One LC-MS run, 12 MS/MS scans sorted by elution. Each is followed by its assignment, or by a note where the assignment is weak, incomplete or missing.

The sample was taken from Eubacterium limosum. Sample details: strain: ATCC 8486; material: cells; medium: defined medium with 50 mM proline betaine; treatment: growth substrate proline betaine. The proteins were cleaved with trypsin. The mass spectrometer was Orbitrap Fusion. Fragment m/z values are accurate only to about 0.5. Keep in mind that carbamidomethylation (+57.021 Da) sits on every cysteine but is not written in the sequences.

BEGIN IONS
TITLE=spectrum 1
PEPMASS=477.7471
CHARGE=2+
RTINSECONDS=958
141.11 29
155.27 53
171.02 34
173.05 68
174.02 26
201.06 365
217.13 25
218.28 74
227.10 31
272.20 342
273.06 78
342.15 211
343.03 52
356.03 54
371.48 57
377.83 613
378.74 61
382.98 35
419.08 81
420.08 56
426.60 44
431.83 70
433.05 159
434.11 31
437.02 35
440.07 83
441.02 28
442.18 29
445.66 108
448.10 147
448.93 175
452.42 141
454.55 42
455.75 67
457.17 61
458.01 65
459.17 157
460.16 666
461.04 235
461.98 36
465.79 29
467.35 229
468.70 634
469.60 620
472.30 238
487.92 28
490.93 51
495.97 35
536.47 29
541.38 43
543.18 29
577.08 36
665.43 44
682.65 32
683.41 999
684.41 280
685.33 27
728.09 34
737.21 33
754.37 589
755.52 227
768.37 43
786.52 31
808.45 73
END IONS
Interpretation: AEAPEPAAAK (moderate, 80%)
Fragment assignments: a2 173.05; b2 201.06; y2 218.28; b3 272.20; y7^2+ or y4-18 342.15; y8^2+ 377.83; prec-18^2+ 468.70; y7-18 665.43; y7 683.41; y7 isotope 684.41; y8 754.37; y8 isotope 755.52; b9 808.45

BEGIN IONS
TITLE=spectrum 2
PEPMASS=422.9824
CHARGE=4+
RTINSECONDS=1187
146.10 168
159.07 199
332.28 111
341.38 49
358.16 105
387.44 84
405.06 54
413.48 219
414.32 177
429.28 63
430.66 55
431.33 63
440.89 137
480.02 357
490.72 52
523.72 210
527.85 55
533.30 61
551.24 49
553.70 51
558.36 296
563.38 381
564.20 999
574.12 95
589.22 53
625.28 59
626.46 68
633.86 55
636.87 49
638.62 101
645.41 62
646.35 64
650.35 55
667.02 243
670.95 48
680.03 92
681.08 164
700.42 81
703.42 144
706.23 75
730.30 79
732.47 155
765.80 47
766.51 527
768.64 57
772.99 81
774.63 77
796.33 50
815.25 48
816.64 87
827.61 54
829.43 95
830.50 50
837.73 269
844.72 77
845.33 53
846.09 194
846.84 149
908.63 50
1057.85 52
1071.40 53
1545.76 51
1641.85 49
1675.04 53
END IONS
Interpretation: no reliable match

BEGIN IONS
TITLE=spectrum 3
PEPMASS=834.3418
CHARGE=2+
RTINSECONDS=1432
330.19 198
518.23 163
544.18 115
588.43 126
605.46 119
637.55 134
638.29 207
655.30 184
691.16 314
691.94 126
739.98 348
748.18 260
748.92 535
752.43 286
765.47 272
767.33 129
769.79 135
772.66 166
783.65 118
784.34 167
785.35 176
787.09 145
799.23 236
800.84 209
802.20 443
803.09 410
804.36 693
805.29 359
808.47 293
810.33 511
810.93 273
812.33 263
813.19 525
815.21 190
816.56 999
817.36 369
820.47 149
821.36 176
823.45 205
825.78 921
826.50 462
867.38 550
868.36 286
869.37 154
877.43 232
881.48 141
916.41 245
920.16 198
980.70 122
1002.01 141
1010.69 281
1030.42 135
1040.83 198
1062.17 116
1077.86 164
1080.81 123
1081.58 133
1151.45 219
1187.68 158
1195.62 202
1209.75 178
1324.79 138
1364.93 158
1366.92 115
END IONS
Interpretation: not identified

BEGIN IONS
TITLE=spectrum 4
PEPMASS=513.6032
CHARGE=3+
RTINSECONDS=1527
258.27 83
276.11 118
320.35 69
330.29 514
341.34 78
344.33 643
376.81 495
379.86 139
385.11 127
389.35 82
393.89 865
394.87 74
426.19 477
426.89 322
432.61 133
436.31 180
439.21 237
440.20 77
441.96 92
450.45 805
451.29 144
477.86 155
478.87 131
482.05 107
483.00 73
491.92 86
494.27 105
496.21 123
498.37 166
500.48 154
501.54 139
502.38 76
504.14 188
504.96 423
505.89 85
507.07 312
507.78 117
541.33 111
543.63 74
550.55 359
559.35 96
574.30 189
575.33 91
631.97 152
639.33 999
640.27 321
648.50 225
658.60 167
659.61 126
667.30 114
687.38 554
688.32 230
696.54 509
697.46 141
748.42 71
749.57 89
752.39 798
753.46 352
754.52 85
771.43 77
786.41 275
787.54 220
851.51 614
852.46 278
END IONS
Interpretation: none found

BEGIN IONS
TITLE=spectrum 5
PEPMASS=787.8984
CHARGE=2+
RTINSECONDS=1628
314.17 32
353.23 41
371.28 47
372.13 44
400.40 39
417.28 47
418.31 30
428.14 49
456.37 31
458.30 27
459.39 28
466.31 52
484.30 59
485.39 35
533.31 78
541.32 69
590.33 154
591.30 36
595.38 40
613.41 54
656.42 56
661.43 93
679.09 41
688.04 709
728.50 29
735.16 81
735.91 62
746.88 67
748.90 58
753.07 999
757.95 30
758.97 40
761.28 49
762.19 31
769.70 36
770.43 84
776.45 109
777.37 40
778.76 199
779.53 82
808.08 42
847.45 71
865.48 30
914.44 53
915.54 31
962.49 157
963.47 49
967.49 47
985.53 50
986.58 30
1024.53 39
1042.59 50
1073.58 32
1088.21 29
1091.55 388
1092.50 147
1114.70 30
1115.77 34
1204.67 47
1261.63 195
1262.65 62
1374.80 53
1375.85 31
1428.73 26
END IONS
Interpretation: none found

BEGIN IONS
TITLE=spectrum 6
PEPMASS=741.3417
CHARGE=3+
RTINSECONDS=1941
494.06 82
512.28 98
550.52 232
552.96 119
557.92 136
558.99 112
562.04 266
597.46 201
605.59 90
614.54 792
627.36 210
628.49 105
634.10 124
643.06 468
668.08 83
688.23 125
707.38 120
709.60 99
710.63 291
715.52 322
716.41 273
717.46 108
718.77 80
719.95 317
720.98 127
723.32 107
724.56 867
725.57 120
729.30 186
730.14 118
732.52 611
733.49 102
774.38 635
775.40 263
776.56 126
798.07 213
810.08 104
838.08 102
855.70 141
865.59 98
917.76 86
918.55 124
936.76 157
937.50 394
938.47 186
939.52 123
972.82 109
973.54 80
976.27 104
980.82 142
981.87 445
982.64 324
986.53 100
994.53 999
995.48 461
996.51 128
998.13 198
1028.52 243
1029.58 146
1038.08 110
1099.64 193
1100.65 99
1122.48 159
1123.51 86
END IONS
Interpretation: IIGDHTDLYAQGYFDYDSK as its M+1 isotope (strong, 90%)
Theoretical neutral mass: 2220.0011 Da | Intensity explained: 59%
Fragment assignments: y4 512.28; b10^2+ 550.52; y9^2+ 562.04; y10^2+ 597.46; b11^2+ 614.54; y5 627.36; y5 isotope 628.49; b12^2+ 643.06; b13-18^2+ 715.52; b13^2+ 724.56; y6 774.38; y6 isotope 775.40; b14^2+ 798.07; b15^2+ 855.70; b8 865.59; y7 937.50; y7 isotope 938.47; y8 994.53; y8 isotope 995.48; y17^2+ 998.13; b9 1028.52; b9 isotope 1029.58; b18^2+ 1038.08; b10 1099.64; b10 isotope 1100.65; y9 1122.48; y9 isotope 1123.51

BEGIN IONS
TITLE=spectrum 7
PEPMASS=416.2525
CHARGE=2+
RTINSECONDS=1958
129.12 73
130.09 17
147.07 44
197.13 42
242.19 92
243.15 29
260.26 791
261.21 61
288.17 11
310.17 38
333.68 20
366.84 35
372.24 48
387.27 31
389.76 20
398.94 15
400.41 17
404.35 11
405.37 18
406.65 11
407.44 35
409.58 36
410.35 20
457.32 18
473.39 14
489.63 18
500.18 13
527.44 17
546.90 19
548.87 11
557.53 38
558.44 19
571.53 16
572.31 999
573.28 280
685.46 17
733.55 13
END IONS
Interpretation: unassigned

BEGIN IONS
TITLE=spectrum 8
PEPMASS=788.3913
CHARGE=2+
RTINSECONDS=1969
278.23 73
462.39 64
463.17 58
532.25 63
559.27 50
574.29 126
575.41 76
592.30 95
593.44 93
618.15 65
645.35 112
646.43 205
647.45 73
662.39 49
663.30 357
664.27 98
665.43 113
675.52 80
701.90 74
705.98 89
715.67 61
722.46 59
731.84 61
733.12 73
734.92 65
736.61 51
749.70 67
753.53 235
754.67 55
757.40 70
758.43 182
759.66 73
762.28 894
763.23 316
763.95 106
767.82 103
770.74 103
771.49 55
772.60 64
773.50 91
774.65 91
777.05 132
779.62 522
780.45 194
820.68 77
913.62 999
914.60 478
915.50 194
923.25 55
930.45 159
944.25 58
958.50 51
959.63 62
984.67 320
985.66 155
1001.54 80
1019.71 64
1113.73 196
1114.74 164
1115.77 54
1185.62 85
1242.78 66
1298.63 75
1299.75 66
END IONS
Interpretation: not identified

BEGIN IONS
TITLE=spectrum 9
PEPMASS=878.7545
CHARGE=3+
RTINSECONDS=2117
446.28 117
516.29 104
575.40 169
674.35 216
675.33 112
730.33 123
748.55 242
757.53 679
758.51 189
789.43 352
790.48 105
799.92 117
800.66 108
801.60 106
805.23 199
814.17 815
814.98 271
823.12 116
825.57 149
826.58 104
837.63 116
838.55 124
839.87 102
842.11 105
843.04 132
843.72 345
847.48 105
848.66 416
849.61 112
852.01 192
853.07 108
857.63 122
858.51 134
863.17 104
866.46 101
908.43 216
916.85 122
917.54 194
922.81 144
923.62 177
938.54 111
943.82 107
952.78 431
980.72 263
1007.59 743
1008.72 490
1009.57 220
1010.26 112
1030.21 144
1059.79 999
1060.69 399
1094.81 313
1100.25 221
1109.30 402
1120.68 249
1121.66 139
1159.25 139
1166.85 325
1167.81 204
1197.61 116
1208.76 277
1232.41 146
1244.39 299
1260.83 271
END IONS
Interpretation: no reliable match

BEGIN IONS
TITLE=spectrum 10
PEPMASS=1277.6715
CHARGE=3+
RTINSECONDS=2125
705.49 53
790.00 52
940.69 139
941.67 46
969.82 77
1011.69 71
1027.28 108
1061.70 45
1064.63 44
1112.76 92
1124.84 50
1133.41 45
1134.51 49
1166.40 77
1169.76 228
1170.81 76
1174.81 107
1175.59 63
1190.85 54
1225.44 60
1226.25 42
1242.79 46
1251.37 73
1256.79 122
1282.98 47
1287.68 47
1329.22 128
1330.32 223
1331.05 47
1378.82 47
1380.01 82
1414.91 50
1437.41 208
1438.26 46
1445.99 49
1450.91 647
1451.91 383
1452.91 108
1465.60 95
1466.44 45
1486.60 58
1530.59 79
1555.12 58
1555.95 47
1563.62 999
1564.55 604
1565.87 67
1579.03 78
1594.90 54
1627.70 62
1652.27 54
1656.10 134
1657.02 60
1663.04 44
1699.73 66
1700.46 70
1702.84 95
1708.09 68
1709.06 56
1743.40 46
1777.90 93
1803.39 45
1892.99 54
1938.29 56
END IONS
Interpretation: unknown

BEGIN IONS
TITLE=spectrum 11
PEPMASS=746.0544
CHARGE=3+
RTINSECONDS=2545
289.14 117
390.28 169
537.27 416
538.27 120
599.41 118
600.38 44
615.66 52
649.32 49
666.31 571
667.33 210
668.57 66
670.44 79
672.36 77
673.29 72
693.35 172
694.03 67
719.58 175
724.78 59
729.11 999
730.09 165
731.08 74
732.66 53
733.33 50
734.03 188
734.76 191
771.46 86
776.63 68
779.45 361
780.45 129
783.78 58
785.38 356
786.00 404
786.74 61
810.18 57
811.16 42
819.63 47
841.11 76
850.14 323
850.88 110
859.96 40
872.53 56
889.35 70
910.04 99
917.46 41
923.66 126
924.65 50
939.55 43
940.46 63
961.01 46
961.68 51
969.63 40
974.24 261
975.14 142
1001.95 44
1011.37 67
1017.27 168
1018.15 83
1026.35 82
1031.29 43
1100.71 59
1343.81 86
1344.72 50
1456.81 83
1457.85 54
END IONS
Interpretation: IALSDVATTDLENLIEFTNR as its M+1 isotope (strong, 90%)
Theoretical neutral mass: 2234.1430 Da | Intensity explained: 64%
Fragment assignments: y2 289.14; y3 390.28; y4 537.27; y4 isotope 538.27; b6 599.41; b6 isotope 600.38; y5-17 649.32; y5 666.31; y5 isotope 667.33; b7 670.44; b13^2+ 672.36; b14^2+ 729.11; b8 771.46; b15-18^2+ 776.63; y6 779.45; y6 isotope 780.45; b15^2+ 785.38; b16-18^2+ 841.11; b16^2+ 850.14; b9 872.53; b17^2+ 923.66; b18^2+ 974.24; y18-18^2+ 1017.27; y18^2+ 1026.35; b19^2+ 1031.29; b11 1100.71; b13 1343.81; b13 isotope 1344.72; b14 1456.81; b14 isotope 1457.85

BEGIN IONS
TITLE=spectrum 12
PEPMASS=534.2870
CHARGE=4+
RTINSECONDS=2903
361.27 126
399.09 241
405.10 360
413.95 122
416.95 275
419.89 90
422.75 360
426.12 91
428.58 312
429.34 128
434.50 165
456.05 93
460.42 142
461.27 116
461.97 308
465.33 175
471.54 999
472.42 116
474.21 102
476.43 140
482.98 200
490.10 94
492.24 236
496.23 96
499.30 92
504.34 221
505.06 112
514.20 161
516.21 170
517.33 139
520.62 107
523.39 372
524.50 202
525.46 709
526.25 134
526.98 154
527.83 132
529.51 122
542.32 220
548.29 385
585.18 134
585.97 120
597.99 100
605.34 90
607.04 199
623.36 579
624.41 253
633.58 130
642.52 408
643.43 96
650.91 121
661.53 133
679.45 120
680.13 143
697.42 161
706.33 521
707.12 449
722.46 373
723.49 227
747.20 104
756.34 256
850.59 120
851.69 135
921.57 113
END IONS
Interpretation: no confident match